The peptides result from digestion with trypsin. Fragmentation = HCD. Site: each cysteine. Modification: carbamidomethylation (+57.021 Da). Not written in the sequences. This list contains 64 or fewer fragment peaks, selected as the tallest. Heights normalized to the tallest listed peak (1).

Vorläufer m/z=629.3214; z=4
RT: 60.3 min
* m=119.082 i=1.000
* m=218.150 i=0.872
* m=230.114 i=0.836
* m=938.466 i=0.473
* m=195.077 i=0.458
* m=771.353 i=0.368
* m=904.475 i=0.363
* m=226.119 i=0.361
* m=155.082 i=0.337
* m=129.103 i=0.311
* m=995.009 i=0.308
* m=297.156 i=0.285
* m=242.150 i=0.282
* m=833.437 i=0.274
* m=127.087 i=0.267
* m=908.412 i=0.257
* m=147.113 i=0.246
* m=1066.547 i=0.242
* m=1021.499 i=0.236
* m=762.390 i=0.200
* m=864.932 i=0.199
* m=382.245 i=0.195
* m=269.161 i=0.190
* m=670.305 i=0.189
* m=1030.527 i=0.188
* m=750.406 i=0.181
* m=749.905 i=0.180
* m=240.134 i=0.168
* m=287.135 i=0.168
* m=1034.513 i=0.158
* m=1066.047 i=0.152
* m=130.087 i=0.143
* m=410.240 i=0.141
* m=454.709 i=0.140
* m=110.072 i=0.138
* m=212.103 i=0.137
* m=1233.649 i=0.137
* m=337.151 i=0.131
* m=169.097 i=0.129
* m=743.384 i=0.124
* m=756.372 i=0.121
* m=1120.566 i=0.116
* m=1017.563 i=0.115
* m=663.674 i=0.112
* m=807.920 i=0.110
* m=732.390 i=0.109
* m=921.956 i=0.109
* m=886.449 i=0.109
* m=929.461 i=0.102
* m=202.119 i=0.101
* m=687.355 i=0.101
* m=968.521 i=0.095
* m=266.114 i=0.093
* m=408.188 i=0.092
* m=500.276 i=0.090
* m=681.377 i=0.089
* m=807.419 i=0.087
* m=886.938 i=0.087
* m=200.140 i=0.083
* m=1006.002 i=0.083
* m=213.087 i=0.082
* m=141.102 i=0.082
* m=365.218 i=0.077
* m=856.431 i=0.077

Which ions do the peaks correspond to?
y1+ 147.113
y2+ 218.150
y6+ 670.305
y7+ 771.353
y8+ 908.412
y8++ 454.709
y9+ 1021.499
y10+ 1120.566
y11+ 1233.649
y12++ 681.377
y13++ 749.905
y13+++ 500.276
y14++ 807.419
y15++ 864.932
y16++ 938.466
y17++ 995.009
y17+++ 663.674
y18++ 1030.527
y18+++ 687.355
y19++ 1066.047
y20+++ 743.384
y21+++ 762.390
b2+ 230.114
b3+ 287.135
y1-H2O+ 129.103
y1-NH3+ 130.087
y2-H2O+ 200.140
y16-H2O++ 929.461
b2-H2O+ 212.103
b2-NH3+ 213.087
a2+ 202.119
internal GP-CO 127.087
internal PA-CO 141.102
internal GP 155.082
internal PA 169.097
internal GPA 226.119
internal PAA 240.134
internal GPAA 297.156
Imm-H 110.072
y13++ isotope 750.406
y14++ isotope 807.920
y19++ isotope 1066.547

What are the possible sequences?
TQGPAALFDDHKLVLHTSSYDAK
Confidence in the match: 0.99
Also possible: -